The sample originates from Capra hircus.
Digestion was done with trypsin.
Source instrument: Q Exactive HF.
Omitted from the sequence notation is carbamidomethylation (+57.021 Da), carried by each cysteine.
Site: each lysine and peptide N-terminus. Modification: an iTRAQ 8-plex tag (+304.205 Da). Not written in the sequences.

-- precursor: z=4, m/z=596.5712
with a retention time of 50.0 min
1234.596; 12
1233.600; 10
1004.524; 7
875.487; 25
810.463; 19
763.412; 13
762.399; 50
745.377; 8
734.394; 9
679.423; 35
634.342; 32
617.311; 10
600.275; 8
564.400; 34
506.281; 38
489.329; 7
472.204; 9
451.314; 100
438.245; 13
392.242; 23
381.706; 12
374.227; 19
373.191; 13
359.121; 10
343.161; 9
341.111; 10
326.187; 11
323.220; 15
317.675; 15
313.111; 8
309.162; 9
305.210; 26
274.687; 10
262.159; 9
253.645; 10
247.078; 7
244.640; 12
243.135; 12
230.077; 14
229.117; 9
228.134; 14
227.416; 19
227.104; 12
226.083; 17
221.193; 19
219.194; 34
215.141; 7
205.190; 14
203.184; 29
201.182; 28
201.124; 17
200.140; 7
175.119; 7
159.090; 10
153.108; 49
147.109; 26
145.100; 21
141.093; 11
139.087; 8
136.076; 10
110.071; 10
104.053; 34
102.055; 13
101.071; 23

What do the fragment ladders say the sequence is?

The precursor has m/z 596.5712 and charge 4+, which gives a neutral mass of 2382.256 Da.

y ladder (C-terminus first), start = water + proton (19.018):
y1 451.314: +432.296 = K(+304.21)
y2 564.400: +113.086 = L/I
y3 679.423: +115.023 = D
y4 810.463: +131.040 = M
Mass difference, last y ion to MH+: 1572.80 = a stretch that the mass alone does not identify

Stepping through the b ions from the N-terminus, beginning from a proton (1.007):
b1 392.242: +391.235 = S with the terminal +304.21
b2 506.281: +114.039 = N
b3 634.342: +128.061 = Q
b4 762.399: +128.057 = Q
b5 875.487: +113.088 = L/I
b6 1004.524: +129.037 = E
b8 1233.600: +229.076 = a gap (could be D + N, in either order)

Joining the ladders at b 1233.600 and y 810.463: 340.21 = a stretch that the mass alone does not identify

Partial sequence: SNQQLE<gap 229.076><gap 340.21>MDLK. Each L may be isoleucine.

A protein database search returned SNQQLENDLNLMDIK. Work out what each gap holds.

- ND: calculated 229.070, observed 229.076
- LNL: calculated 340.211, observed 340.21
The peptide's calculated mass is 2382.267 Da.

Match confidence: near certain, 99%
Explained peaks:
451.314	y1
564.400	y2
679.423	y3
810.463	y4
392.242	b1
506.281	b2
634.342	b3
762.399	b4
875.487	b5
1004.524	b6
1233.600	b8
617.311	b3-NH3
745.377	b4-NH3
343.161	int(NDL)
472.204	int(LEND)
101.071	imm Q
102.055	imm E
104.053	imm M
305.210	whole tag
1234.596	b8 13C